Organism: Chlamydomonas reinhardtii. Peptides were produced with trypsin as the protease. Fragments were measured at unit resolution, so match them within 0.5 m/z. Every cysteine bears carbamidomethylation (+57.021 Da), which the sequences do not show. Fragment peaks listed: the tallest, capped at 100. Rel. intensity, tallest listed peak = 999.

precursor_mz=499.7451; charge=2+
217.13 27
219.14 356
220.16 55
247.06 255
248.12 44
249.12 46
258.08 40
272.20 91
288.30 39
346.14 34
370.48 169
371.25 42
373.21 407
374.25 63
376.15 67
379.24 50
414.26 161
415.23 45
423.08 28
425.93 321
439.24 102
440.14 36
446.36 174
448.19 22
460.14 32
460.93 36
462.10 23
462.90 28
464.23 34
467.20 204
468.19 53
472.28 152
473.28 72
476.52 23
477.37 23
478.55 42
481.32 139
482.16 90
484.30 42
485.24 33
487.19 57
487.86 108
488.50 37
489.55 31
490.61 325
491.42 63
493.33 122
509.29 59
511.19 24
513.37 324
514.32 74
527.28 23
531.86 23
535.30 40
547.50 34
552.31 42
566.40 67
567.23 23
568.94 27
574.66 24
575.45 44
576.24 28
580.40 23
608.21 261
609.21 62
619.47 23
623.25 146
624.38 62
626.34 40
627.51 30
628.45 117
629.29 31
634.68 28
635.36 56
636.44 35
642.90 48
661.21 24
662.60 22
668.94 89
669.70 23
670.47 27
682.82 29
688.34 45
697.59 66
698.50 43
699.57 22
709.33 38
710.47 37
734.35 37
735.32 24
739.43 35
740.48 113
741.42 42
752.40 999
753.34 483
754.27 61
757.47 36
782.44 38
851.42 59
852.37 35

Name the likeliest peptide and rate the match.
FVEAEFEK [confident]

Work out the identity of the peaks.
* 552.31 = y4
* 623.25 = y5
* 752.40 = y6
* 851.42 = y7
* 425.93 = y7++
* 247.06 = b2
* 376.15 = b3
* 219.14 = a2
* 490.61 = p-H2O++
* 624.38 = y5 iso1
* 753.34 = y6 iso1